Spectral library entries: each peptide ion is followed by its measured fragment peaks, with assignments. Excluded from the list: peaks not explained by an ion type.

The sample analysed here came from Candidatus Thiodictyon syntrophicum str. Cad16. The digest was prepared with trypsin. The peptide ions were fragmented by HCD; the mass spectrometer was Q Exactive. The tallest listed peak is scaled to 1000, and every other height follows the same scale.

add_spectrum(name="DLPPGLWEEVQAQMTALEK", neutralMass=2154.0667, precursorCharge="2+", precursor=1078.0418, masses=np.array([147.113, 201.123, 229.118, 252.134, 258.145, 276.155, 326.170, 365.218, 389.238, 460.276, 480.245, 561.321, 593.327, 692.360, 820.422, 891.458, 908.453, 915.460, 963.984, 964.486, 1019.516, 1069.528, 1118.590, 1247.630, 1376.669, 1562.747, 1829.908]), heights=np.array([14, 43, 46, 49, 14, 46, 16, 89, 65, 57, 15, 22, 42, 32, 20, 42, 22, 39, 717, 1000, 40, 16, 25, 63, 49, 58, 63]), assignment=["y1", "a2", "b2", "PPG internal", "y2-18", "y2", "b3", "LPPG internal", "y3", "y4", "b5", "y5", "b6", "y6", "y7", "y8", "b8", "y16^2", "y17^2", "y17^2 iso1", "y9", "parent-17^2", "y10", "y11", "y12", "y13", "y16"])
Probability: 99%

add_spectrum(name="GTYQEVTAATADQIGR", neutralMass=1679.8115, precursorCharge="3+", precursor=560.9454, masses=np.array([131.081, 136.075, 141.065, 159.076, 175.118, 232.140, 345.224, 473.281, 579.239, 588.308, 659.346, 760.391, 813.418, 831.428, 884.455, 902.474]), heights=np.array([118, 900, 193, 212, 131, 133, 172, 441, 121, 1000, 722, 851, 145, 162, 130, 145]), assignment=["a2", "immonium Y", "b2-18", "b2", "y1", "y2", "y3", "y4", "b5", "y5", "y6", "y7", "y8-18", "y8", "y9-18", "y9"])
Probability: 99%